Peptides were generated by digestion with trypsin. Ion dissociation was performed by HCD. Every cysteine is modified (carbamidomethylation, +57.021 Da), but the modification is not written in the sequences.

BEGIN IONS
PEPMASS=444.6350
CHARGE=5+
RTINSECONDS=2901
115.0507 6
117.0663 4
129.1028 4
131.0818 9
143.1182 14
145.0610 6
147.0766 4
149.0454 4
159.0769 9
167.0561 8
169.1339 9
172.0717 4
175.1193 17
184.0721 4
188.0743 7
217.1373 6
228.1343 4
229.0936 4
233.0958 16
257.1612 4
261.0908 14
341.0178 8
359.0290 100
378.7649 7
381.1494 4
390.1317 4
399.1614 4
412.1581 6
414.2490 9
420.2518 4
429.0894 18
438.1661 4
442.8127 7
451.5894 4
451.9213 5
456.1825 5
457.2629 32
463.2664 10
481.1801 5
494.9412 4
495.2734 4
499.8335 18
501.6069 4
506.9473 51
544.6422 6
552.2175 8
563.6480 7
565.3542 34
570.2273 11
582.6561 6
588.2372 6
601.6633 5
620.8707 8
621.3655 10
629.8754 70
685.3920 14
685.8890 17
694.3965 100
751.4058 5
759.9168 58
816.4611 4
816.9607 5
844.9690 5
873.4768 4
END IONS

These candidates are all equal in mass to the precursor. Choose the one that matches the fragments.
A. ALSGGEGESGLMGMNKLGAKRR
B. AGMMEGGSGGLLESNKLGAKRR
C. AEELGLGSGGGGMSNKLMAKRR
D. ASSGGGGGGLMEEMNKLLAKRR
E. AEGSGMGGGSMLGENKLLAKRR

D
Matching the b and y ions to the spectrum gives 3 for A, 1 for B, 1 for C, 20 for D and 4 for E.

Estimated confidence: 99%
Annotated peaks: 115.0507 is internal GG, 117.0663 is internal SG-CO, 131.0818 is a2, 145.0610 is internal SG, 159.0769 is b2, 172.0717 is internal GGG, 175.1193 is y1, 228.1343 is internal GGL, 229.0936 is internal GGGG, 233.0958 is internal ME-CO, 261.0908 is internal ME, 378.7649 is y6 2+, 390.1317 is internal MEE, 399.1614 is b6-H2O, 420.2518 is y10 3+, 442.8127 is y7 2+, 456.1825 is b7-H2O, 463.2664 is y11 3+, 499.8335 is y8 2+, 506.9473 is y12 3+, 544.6422 is y13 3+, 563.6480 is y14 3+, 565.3542 is y9 2+, 570.2273 is b9-H2O, 582.6561 is y15 3+, 588.2372 is b9, 601.6633 is y16 3+, 620.8707 is y10-H2O 2+, 621.3655 is y10-NH3 2+, 629.8754 is y10 2+, 685.3920 is y11-H2O 2+, 685.8890 is y11-NH3 2+, 694.3965 is y11 2+, 751.4058 is y12-NH3 2+, 759.9168 is y12 2+, 816.4611 is y13 2+, 816.9607 is y13 2+ iso1, 844.9690 is y14 2+, 873.4768 is y15 2+